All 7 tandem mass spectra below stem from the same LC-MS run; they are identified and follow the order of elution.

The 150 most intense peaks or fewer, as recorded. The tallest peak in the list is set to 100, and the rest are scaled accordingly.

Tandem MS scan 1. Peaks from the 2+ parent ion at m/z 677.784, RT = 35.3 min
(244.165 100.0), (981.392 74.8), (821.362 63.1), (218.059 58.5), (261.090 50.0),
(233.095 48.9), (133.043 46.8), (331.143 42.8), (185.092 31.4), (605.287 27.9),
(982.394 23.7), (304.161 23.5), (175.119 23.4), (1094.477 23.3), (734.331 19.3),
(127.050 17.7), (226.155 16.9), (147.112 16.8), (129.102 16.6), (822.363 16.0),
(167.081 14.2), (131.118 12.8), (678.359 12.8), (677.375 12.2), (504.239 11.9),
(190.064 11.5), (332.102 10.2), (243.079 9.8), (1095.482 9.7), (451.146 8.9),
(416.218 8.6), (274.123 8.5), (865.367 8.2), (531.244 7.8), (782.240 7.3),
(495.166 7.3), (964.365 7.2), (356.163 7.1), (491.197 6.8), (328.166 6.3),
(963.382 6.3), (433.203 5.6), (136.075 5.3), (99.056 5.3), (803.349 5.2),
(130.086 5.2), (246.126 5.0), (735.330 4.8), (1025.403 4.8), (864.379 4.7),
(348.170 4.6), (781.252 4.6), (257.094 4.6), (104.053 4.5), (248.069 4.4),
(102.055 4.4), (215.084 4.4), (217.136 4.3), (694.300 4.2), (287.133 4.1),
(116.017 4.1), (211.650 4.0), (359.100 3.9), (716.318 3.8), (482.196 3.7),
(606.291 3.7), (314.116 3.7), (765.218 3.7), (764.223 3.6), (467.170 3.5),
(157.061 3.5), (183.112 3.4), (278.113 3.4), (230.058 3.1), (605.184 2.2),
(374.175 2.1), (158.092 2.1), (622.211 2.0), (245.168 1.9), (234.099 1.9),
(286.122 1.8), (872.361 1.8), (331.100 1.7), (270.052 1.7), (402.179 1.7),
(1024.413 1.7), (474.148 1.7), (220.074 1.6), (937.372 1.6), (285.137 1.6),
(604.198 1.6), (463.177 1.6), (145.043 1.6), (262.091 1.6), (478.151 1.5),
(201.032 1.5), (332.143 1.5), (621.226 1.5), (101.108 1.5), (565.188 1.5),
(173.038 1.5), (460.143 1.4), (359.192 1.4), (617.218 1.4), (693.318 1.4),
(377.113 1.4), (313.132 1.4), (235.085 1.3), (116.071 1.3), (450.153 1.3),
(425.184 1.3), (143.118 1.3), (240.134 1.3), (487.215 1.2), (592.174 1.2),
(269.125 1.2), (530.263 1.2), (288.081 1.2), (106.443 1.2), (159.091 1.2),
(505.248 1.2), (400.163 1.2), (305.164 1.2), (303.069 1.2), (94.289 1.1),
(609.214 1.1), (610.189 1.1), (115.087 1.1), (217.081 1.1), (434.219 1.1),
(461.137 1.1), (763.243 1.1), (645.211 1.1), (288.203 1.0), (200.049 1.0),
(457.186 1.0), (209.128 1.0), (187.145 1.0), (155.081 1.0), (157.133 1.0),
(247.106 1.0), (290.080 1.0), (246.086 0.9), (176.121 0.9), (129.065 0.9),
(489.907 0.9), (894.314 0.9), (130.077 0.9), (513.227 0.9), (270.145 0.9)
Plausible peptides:
#1 EMIC(+57.02)SETAEER - 99%
Observed mass: 1353.553 Da
Interpreted peaks: 981.392: y8 | 821.362: y7 | 261.090: b2 | 233.095: a2 | 133.043: imm. C(cam) | 605.287: y5 | 982.394: y8 iso1 | 304.161: y2 | 175.119: y1 | 1094.477: y9 | 734.331: y6 | 822.363: y7 iso1 | 504.239: y4 | 243.079: b2-H2O | 1095.482: y9 iso1 | 274.123: int(IC(+57.02)) | 964.365: y8-NH3 | 356.163: b3-H2O | 491.197: y8++ | 963.382: y8-H2O | 433.203: y3 | 803.349: y7-H2O | 246.126: int(IC(+57.02)-CO) | 735.330: y6 iso1 | 104.053: imm. M | 248.069: int(C(+57.02)S) | 102.055: a1 | 287.133: y2-NH3 | 359.100: int(C(+57.02)SE-H2O) | 716.318: y6-H2O | 482.196: y8-H2O++ | 606.291: y5 iso1 | 230.058: int(C(+57.02)S-H2O) | 374.175: b3 | 158.092: y1-NH3 | 234.099: a2 iso1 | 402.179: y7-H2O++ | 220.074: int(C(+57.02)S-CO) | 262.091: b2 iso1 | 377.113: int(C(+57.02)SE) | 487.215: y4-NH3 | 305.164: y2 iso1 | 217.081: int(SE) | 176.121: y1 iso1

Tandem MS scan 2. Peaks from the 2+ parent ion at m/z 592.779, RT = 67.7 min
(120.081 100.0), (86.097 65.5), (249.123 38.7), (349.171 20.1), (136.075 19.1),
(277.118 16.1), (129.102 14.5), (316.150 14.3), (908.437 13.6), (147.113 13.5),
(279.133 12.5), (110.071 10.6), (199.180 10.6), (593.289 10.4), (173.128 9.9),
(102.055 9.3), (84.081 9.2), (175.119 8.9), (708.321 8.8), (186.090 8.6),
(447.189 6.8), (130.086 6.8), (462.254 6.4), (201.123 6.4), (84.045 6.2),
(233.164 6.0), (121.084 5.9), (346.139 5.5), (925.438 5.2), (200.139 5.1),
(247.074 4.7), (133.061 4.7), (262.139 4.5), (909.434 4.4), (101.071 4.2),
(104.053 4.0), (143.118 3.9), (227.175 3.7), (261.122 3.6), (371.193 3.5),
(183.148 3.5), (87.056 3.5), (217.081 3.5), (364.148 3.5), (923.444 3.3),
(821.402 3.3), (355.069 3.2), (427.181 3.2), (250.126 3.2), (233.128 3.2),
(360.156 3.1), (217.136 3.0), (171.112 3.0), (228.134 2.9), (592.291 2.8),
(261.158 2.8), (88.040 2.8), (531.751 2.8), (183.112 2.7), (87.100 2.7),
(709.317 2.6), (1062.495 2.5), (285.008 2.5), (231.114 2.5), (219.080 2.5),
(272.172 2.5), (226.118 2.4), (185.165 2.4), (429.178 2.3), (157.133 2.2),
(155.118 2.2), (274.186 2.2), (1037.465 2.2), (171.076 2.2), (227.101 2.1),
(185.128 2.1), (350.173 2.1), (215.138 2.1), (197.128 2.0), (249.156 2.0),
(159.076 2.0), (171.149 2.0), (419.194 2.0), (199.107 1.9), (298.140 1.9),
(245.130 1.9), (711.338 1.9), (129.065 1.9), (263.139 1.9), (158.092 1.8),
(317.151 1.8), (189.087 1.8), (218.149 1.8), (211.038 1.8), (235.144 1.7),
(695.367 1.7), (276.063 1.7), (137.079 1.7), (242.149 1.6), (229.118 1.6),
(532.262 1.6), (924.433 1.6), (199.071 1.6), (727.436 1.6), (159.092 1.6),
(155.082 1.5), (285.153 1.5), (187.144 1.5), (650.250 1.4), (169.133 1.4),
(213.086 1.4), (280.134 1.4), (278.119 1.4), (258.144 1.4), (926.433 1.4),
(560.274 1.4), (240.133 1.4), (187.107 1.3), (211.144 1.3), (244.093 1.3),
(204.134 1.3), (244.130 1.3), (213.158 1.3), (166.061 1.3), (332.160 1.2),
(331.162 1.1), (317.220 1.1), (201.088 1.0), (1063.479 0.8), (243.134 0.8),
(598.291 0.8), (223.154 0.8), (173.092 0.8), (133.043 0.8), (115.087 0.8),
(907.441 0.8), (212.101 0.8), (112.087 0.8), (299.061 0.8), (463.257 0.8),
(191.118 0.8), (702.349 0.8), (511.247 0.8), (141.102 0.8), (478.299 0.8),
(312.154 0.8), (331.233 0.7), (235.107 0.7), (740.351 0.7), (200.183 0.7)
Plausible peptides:
#1 FESIDMISDK - 99%
Observed mass: 1183.543 Da
Interpreted peaks: 120.081: imm. F | 86.097: imm. L/I | 249.123: a2 | 349.171: y3 | 277.118: b2 | 129.102: y1-H2O | 316.150: int(SID) | 908.437: y8 | 147.113: y1 | 173.128: int(SI-CO) | 102.055: imm. E | 84.081: imm. K-NH3 | 708.321: y6 | 447.189: int(SIDM) | 130.086: y1-NH3 | 462.254: y4 | 201.123: int(SI) | 84.045: imm. E-H2O | 121.084: imm. F iso1 | 346.139: b3-H2O | 247.074: int(DM) | 262.139: y2 | 909.434: y8 iso1 | 104.053: imm. M | 217.081: int(ES) | 364.148: b3 | 821.402: y7 | 250.126: a2 iso1 | 360.156: int(IDM) | 217.136: int(MI-CO) | 88.040: imm. D | 183.112: int(SI-H2O) | 87.100: imm. L/I iso1 | 219.080: int(DM-CO) | 350.173: y3 iso1 | 298.140: int(SID-H2O) | 245.130: int(MI) | 317.151: int(SID) iso1 | 189.087: int(ES-CO) | 229.118: int(ID) | 199.071: int(ES-H2O) | 278.119: b2 iso1 | 244.130: y2-H2O | 332.160: int(MIS) | 331.162: y3-H2O | 463.257: y4 iso1

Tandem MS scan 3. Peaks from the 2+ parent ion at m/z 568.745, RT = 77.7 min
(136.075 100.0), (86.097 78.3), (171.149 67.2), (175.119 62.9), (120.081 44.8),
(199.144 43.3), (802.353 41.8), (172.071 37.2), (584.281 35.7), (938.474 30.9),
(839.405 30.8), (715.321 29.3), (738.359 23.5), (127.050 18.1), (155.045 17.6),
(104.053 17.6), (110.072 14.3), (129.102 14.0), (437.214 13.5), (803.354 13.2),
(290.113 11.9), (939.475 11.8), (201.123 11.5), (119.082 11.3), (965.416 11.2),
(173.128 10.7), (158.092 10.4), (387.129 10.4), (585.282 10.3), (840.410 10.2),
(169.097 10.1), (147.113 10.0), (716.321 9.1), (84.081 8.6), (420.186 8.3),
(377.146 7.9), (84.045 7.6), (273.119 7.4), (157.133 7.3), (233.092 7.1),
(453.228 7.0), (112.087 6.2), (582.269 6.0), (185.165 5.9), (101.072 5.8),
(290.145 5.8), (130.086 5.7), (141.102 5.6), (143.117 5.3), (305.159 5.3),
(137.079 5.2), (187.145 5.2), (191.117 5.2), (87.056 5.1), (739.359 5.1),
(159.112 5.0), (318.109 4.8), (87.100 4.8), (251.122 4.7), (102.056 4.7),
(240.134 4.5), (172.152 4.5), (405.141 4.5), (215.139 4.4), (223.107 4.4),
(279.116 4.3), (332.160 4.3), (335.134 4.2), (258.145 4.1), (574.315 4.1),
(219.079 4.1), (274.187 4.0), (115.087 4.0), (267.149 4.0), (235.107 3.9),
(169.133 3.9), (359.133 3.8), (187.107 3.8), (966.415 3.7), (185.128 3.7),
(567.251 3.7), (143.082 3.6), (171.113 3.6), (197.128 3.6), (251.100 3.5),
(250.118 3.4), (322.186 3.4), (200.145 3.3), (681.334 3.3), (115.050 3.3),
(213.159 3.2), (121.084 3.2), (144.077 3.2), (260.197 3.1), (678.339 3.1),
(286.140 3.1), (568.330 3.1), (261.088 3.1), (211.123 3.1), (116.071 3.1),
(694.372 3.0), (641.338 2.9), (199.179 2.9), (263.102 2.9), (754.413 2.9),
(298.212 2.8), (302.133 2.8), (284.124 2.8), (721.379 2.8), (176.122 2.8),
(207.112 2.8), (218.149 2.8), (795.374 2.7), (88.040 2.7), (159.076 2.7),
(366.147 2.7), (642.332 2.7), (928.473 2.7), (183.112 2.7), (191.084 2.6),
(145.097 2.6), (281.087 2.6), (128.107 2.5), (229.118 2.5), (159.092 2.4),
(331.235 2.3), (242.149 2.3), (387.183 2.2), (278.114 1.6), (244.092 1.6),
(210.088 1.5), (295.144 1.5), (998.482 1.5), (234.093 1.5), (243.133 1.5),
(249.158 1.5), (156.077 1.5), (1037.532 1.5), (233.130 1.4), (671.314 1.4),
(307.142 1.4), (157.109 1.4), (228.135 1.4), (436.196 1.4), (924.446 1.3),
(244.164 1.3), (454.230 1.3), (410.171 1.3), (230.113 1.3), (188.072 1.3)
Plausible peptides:
#1 GNYSMFFDR - 99%
Observed mass: 1135.475 Da
Interpreted peaks: 136.075: imm. Y | 175.119: y1 | 120.081: imm. F | 802.353: y6 | 172.071: b2 | 584.281: y4 | 715.321: y5 | 155.045: b2-NH3 | 104.053: imm. M | 437.214: y3 | 803.354: y6 iso1 | 965.416: y7 | 158.092: y1-NH3 | 585.282: y4 iso1 | 716.321: y5 iso1 | 420.186: y3-NH3 | 273.119: y2-NH3 | 233.092: int(YS-H2O) | 112.087: imm. R-NH3 | 290.145: y2 | 137.079: imm. Y iso1 | 87.056: imm. N | 318.109: b3-NH3 | 251.122: int(MF-CO) | 405.141: b4-NH3 | 223.107: int(YS-CO) | 279.116: int(MF) | 335.134: b3 | 219.079: int(SM) | 267.149: int(FF-CO) | 235.107: int(FD-CO) | 966.415: y7 iso1 | 251.100: int(YS) | 250.118: int(NY-CO) | 121.084: imm. F iso1 | 144.077: a2 | 263.102: int(FD) | 176.122: y1 iso1 | 88.040: imm. D | 366.147: int(SMF) | 191.084: int(SM-CO) | 278.114: int(NY) | 295.144: int(FF) | 234.093: int(YS-H2O) iso1 | 307.142: a3 | 157.109: y1-H2O | 410.171: int(FFD)

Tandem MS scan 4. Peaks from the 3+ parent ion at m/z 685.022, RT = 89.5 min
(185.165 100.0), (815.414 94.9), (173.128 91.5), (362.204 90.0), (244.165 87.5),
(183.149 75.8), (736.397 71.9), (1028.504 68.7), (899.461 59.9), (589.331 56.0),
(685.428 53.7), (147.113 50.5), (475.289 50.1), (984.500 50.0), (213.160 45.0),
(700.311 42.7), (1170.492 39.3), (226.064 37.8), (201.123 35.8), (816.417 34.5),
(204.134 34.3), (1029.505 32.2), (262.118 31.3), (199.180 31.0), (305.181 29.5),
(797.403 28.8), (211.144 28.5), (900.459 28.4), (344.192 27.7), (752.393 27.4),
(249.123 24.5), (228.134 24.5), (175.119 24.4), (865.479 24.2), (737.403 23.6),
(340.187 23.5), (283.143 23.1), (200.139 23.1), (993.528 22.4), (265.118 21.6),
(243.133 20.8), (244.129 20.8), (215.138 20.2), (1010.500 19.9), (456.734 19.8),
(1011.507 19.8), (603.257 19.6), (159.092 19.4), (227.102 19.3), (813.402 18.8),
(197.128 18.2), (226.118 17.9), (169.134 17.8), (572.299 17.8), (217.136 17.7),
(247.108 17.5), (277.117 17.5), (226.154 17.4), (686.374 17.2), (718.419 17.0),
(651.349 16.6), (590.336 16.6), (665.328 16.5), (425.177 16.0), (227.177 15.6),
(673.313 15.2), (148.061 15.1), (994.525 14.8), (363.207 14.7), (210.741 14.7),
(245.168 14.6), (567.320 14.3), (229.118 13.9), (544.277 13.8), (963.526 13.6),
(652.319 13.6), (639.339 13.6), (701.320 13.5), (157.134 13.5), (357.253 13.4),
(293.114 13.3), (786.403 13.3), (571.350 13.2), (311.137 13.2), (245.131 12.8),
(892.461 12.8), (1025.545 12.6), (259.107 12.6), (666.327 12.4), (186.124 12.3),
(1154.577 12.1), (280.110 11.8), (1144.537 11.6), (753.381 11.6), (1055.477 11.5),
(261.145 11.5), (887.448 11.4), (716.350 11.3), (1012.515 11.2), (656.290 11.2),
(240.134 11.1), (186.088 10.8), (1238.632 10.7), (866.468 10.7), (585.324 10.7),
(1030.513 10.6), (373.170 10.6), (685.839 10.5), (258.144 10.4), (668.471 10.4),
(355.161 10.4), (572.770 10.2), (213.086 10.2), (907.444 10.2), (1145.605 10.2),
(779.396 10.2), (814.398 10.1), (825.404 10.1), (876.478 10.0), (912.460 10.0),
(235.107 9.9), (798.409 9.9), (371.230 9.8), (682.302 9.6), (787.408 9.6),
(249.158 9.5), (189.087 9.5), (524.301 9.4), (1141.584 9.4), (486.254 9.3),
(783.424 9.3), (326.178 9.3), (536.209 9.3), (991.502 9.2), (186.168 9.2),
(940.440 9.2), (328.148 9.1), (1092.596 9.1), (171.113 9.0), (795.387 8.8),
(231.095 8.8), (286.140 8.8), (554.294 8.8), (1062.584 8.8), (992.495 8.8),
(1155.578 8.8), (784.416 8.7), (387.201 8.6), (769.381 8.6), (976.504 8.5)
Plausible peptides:
#1 VLDKETEPIEYFNIGTGK - 99%
Observed mass: 2052.044 Da
Interpreted peaks: 185.165: a2 | 815.414: b7 | 362.204: y4 | 736.397: y7 | 1028.504: y9 | 899.461: y8 | 589.331: y6 | 147.113: y1 | 475.289: y5 | 213.160: b2 | 816.417: b7 iso1 | 204.134: y2 | 1029.505: y9 iso1 | 305.181: y3 | 797.403: b7-H2O | 900.459: y8 iso1 | 344.192: y4-H2O | 737.403: y7 iso1 | 340.187: int(EPI) | 1010.500: y9-H2O | 456.734: b8++ | 1011.507: y9-H2O iso1 | 572.299: y6-NH3 | 590.336: y6 iso1 | 363.207: y4 iso1 | 1025.545: b9 | 186.124: y2-H2O | 1012.515: y9-H2O iso2 | 1238.632: y11 | 585.324: b5 | 1030.513: y9 iso2 | 373.170: int(DKE) | 355.161: int(DKE-H2O) | 912.460: b8 | 798.409: b7-H2O iso1 | 1141.584: y10 | 486.254: int(LDKE) | 186.168: a2 iso1 | 328.148: int(TEP)

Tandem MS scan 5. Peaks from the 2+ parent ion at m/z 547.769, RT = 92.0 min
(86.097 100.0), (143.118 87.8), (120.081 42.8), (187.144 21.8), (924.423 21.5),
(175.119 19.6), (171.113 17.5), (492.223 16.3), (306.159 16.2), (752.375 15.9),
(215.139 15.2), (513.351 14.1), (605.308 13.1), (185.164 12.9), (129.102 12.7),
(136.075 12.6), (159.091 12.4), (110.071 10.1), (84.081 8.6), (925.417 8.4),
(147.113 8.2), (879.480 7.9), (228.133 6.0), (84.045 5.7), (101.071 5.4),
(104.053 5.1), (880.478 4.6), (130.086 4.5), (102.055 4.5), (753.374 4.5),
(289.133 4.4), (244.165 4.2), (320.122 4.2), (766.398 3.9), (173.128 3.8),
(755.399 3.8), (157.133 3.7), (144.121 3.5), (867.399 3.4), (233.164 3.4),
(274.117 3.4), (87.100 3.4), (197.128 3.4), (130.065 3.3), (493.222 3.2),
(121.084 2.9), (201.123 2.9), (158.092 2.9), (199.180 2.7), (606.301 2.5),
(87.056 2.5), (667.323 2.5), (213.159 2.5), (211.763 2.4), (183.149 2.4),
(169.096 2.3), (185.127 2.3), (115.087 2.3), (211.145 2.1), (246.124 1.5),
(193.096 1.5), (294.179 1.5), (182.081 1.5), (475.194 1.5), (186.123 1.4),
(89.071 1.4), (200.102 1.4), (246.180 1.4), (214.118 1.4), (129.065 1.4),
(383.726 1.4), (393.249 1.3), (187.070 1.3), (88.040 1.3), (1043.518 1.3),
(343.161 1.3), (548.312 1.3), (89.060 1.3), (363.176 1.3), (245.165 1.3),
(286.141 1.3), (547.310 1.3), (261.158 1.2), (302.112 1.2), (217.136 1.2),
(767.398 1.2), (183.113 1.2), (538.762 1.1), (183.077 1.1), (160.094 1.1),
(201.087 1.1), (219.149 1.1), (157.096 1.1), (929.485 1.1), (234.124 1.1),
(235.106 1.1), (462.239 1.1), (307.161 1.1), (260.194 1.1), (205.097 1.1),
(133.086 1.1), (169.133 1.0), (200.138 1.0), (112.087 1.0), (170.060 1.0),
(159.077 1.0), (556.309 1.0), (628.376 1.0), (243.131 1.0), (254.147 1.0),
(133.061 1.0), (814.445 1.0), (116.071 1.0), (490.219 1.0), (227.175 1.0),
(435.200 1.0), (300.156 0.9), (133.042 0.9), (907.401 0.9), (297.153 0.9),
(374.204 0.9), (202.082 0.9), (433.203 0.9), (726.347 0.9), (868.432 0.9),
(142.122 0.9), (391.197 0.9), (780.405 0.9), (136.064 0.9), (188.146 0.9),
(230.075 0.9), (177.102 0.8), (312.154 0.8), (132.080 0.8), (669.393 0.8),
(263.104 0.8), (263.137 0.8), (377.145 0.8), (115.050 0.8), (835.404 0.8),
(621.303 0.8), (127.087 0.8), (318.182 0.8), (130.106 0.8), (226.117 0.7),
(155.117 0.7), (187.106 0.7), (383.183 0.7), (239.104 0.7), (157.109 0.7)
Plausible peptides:
#1 GIGDFLGEMR - 99%
Observed mass: 1093.523 Da
Interpreted peaks: 86.097: imm. L/I | 143.118: a2 | 120.081: imm. F | 924.423: y8 | 175.119: y1 | 171.113: b2 | 492.223: y4 | 306.159: y2 | 752.375: y6 | 605.308: y5 | 228.133: b3 | 84.045: imm. E-H2O | 104.053: imm. M | 102.055: imm. E | 753.374: y6 iso1 | 289.133: y2-NH3 | 320.122: int(GDF) | 144.121: a2 iso1 | 867.399: y7 | 233.164: int(FL-CO) | 87.100: imm. L/I iso1 | 493.222: y4 iso1 | 121.084: imm. F iso1 | 158.092: y1-NH3 | 475.194: y4-NH3 | 187.070: int(GE) | 88.040: imm. D | 343.161: b4 | 286.141: int(IGD) | 261.158: int(FL) | 538.762: prec-H2O++ | 235.106: int(DF-CO) | 307.161: y2 iso1 | 200.138: a3 | 112.087: imm. R-NH3 | 159.077: int(GE-CO) | 435.200: y3 | 300.156: int(LGE) | 907.401: y8-NH3 | 263.104: int(DF) | 318.182: int(FLG) | 157.109: y1-H2O

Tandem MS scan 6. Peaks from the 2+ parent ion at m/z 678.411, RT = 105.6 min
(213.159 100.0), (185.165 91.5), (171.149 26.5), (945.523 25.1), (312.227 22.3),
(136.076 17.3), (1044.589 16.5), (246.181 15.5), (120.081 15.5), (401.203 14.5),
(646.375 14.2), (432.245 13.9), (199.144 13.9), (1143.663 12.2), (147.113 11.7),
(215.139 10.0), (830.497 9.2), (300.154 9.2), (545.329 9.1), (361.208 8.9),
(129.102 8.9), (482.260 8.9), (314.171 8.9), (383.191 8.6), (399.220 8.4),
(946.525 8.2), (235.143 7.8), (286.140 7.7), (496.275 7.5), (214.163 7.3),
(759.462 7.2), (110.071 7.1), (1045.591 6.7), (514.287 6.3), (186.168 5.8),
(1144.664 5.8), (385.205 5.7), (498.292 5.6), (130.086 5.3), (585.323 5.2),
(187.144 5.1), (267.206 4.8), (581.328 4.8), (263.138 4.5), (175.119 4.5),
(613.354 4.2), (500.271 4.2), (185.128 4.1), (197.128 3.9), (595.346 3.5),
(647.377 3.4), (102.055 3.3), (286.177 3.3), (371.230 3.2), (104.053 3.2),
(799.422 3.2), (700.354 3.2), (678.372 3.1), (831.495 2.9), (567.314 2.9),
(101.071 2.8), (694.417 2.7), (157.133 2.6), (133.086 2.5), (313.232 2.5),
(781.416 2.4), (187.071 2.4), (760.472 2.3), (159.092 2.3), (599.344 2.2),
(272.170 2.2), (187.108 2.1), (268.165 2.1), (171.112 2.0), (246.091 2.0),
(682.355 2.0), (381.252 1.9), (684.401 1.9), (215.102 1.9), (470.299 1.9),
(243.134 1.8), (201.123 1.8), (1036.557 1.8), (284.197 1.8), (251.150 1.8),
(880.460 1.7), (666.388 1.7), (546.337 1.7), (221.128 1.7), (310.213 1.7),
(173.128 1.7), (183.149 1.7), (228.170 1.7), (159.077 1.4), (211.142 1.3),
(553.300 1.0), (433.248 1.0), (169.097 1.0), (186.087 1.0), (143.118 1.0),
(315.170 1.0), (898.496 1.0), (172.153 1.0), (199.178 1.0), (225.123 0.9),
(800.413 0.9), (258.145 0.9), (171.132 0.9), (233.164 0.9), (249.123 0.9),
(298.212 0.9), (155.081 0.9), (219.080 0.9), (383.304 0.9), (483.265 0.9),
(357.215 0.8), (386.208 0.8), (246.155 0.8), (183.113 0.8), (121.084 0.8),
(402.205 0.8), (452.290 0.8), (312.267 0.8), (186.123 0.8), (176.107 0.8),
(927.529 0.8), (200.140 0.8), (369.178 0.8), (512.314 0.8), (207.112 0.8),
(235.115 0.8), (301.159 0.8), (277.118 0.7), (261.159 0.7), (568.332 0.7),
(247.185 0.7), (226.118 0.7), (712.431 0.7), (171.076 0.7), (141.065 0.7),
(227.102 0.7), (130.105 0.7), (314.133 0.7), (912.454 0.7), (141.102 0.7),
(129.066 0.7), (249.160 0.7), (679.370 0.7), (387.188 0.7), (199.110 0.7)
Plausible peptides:
#1 LVVVDALTLADVK - 99%
Observed mass: 1354.807 Da
Interpreted peaks: 213.159: b2 | 185.165: a2 | 171.149: int(VV-CO) | 945.523: y9 | 312.227: b3 | 1044.589: y10 | 246.181: y2 | 401.203: int(DALT) | 646.375: y6 | 432.245: y4 | 199.144: int(VV) | 1143.663: y11 | 147.113: y1 | 215.139: int(LT) | 830.497: y8 | 300.154: int(DAL) | 545.329: y5 | 361.208: y3 | 129.102: y1-H2O | 314.171: int(VVD) | 399.220: int(VDAL) | 946.525: y9 iso1 | 286.140: int(VDA) | 214.163: b2 iso1 | 759.462: y7 | 1045.591: y10 iso1 | 514.287: y10-NH3++ | 186.168: a2 iso1 | 1144.664: y11 iso1 | 385.205: int(VVDA) | 130.086: y1-NH3 | 187.144: int(LT-CO) | 613.354: y12-NH3++ | 185.128: int(AL) | 197.128: int(LT-H2O) | 647.377: y6 iso1 | 286.177: int(ALT) | 371.230: y7-H2O++ | 831.495: y8 iso1 | 157.133: int(AL-CO) | 313.232: b3 iso1 | 187.071: int(DA) | 187.108: int(VD-CO) | 268.165: int(ALT-H2O) | 215.102: int(VD) | 546.337: y5 iso1 | 228.170: y2-H2O | 159.077: int(DA-CO) | 433.248: y4 iso1 | 172.153: int(VV-CO) iso1 | 298.212: int(VVV) | 386.208: int(VVDA) iso1 | 402.205: int(DALT) iso1 | 301.159: int(DAL) iso1 | 247.185: y2 iso1 | 130.105: y1-H2O iso1

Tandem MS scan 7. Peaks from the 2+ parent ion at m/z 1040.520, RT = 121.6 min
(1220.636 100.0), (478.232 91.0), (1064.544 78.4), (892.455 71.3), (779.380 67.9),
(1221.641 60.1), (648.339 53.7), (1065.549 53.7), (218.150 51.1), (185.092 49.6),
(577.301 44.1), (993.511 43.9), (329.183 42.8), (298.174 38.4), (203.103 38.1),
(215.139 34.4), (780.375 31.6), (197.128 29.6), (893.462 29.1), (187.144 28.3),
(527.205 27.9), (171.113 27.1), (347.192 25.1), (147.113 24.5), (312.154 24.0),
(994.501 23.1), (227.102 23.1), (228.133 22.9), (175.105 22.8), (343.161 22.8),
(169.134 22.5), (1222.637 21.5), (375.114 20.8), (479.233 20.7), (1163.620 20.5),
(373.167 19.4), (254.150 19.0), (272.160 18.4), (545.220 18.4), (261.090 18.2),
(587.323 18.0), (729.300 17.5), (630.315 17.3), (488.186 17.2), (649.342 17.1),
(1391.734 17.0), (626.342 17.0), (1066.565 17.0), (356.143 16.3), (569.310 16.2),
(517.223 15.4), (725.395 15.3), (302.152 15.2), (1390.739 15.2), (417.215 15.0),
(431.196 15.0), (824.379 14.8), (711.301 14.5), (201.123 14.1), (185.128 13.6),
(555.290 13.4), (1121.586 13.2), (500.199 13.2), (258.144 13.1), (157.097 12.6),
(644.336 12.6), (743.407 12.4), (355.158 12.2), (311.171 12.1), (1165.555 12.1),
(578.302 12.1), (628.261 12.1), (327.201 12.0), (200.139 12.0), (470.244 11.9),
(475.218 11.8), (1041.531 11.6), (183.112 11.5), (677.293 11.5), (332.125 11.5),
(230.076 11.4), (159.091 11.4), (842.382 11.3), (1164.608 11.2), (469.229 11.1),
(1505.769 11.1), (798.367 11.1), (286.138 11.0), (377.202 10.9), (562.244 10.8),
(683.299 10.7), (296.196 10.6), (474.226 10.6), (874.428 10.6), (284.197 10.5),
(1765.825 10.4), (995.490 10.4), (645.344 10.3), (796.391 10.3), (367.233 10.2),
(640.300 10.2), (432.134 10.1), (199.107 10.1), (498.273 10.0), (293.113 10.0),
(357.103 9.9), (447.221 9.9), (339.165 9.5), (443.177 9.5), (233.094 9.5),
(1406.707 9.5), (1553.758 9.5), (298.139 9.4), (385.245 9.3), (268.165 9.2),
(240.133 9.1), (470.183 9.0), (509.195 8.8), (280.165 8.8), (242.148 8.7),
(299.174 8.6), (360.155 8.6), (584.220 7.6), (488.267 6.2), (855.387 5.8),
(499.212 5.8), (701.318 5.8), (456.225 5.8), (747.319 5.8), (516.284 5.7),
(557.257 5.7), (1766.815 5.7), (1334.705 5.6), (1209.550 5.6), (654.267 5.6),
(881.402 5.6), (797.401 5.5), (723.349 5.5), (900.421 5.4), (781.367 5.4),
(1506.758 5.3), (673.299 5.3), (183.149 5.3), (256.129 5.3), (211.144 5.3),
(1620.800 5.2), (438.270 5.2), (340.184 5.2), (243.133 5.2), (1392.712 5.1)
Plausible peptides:
#1 TTLGSDDGLGVATIMAVMEAK - 99%
Observed mass: 2079.025 Da
Interpreted peaks: 1220.636: y12 | 478.232: y4 | 1064.544: y10 | 892.455: y8 | 779.380: y7 | 1221.641: y12 iso1 | 648.339: y6 | 1065.549: y10 iso1 | 218.150: y2 | 185.092: b2-H2O | 577.301: y5 | 993.511: y9 | 329.183: y3-H2O | 298.174: b3-H2O | 203.103: b2 | 215.139: int(TL) | 197.128: int(TL-H2O) | 893.462: y8 iso1 | 187.144: int(TL-CO) | 171.113: int(LG) | 347.192: y3 | 147.113: y1 | 228.133: int(GLG) | 175.105: a2 | 343.161: int(DGLG) | 1222.637: y12 iso2 | 375.114: int(GSDD) | 479.233: y4 iso1 | 1163.620: y11 | 254.150: int(TLG-H2O) | 272.160: int(TLG) | 261.090: int(ME) | 729.300: b8-H2O | 649.342: y6 iso1 | 1391.734: y14 iso1 | 302.152: int(MAV) | 1390.739: y14 | 417.215: int(ATIM) | 431.196: int(AVME) | 201.123: y2-NH3 | 258.144: int(LGS) | 157.097: int(GV) | 578.302: y5 iso1 | 327.201: int(GLGV) | 200.139: y2-H2O | 332.125: int(MEA) | 842.382: b9-H2O | 1505.769: y15 | 286.138: int(DGL) | 233.094: int(ME-CO) | 385.245: int(VATI) | 240.133: int(LGS-H2O) | 299.174: b3-H2O iso1 | 747.319: b8 | 557.257: b6-H2O | 1620.800: y16

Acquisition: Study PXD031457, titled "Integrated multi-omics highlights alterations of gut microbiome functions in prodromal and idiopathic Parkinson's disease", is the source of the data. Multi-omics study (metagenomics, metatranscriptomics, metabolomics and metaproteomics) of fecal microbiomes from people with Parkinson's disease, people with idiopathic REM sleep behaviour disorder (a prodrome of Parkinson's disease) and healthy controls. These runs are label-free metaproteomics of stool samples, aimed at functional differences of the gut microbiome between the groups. Conditions of this sample: organism: human gut metagenome; material: feces. Enzyme: trypsin. Acquisition was done on Q Exactive HF.